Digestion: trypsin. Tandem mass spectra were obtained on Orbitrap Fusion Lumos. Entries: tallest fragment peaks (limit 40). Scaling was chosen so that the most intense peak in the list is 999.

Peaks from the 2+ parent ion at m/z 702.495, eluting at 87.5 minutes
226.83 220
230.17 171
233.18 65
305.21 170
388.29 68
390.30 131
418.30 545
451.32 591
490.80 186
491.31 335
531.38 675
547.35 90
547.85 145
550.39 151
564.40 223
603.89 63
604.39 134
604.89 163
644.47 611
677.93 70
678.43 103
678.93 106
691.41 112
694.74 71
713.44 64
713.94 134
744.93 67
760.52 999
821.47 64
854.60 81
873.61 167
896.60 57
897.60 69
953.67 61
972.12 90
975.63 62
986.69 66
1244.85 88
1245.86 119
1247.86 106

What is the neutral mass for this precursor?
1402.975 Da; that is (m/z − 1.00728) times 2.

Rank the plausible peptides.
{"(tmtpro)-LIIPLVK(tmtpro)": "fairly high, 95%"}

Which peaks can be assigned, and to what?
{"305.21": "intact tag", "390.30": "a1", "418.30": "b1", "451.32": "y1", "531.38": "b2", "550.39": "y2", "644.47": "b3", "760.52": "y4", "854.60": "b5", "873.61": "y5", "953.67": "b6", "986.69": "y6"}

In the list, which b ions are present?
b1, b2, b3, b5 and b6.

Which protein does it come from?
Ubiquinone/menaquinone biosynthesis protein (Bd2350, Q6MKN8), residues 173 to 179.